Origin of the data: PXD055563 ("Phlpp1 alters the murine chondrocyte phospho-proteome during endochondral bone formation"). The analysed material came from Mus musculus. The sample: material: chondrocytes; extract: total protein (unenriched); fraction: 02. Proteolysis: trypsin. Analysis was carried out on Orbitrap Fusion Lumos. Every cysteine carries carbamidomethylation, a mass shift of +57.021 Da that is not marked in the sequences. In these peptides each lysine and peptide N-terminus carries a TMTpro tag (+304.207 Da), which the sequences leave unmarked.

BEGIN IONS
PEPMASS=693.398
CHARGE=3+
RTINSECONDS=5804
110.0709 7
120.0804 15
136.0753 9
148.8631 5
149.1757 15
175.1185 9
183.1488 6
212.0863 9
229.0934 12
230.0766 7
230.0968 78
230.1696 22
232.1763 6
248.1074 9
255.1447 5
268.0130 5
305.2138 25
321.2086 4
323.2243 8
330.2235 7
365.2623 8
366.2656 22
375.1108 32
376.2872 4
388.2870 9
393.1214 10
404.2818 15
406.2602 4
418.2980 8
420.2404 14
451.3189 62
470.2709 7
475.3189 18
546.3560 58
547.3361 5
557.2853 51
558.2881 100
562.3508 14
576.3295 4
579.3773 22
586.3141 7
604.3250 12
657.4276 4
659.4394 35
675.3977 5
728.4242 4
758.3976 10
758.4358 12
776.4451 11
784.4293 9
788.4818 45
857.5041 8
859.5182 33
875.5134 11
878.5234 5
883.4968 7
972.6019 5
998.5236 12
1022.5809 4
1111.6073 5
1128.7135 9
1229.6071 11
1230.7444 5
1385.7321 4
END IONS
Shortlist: {"LEAGTVFINTYNK": 0.99}
Chemical formula: C83[13C]14H154N18[15N]4O27
Calculated mass: 2077.1705 Da
Bond coverage: 8 of 12
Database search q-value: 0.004
Source protein: Mitochondrial 10-formyltetrahydrofolate dehydrogenase (Aldh1l2, Q8K009)
Residues: 874-886
Species: Mus musculus
Neutral mass: 2077.172 Da
Stretches of unproven order: A3-G4, I8-T10, Y11-N12
Explained peaks:
F immonium 120.08
Y immonium 136.08
cleaved tag 305.21
b1 418.30
y1 451.32
b2 547.34
b4 675.40
y3 728.42
b5-H2O 758.44
b5 776.45
b6-H2O 857.50
b6 875.51
b7 1022.58